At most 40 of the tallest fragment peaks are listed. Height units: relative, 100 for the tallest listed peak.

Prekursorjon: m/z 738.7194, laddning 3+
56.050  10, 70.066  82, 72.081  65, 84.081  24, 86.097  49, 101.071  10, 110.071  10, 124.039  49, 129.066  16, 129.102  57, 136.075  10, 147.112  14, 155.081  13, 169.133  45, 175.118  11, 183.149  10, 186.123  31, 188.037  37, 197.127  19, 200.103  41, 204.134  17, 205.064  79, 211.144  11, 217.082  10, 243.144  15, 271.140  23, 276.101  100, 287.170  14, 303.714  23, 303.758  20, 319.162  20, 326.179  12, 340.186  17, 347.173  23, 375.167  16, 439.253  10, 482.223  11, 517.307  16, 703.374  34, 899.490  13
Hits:
  GM(ox)AVTDTGKPIEVPVGEATLGR (very likely, 90%)
Explained intensity: 63%; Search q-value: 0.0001; Source protein: ATP synthase subunit beta (atpD, A0A3F3H0Q5); Species: Fructobacillus tropaeoli; Stretches of unproven order: G1-M2, T5-V13, P14-V15, G16-E17, A18-G21
Labelled peaks:
70.066 Imm-P
72.081 Imm-V
84.081 Imm-K-NH3
86.097 Imm-L/I
169.133 VP-CO internal
175.118 y1
183.149 PI-CO internal
186.123 GK internal
197.127 VP internal
205.064 b2
211.144 PI internal
217.082 TD internal
276.101 b3
287.170 TGK internal
340.186 PIE internal
347.173 a4
375.167 b4
439.253 PIEV internal
517.307 y5
703.374 y7
899.490 y9

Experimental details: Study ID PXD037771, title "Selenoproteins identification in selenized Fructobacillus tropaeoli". Sample from Fructobacillus tropaeoli. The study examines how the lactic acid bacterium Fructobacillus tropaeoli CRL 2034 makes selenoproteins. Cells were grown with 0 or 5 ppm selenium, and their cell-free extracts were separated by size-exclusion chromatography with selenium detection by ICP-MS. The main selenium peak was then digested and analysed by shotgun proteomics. Sample conditions: strain: CRL 2034; material: cell-free extract; medium: MRSf; time: 24 h growth; extract: size-exclusion chromatography selenium peak fraction, trypsin digest. The protein sample was treated with trypsin for digestion. Instrument used: Q Exactive HF. Fragmentation used: HCD.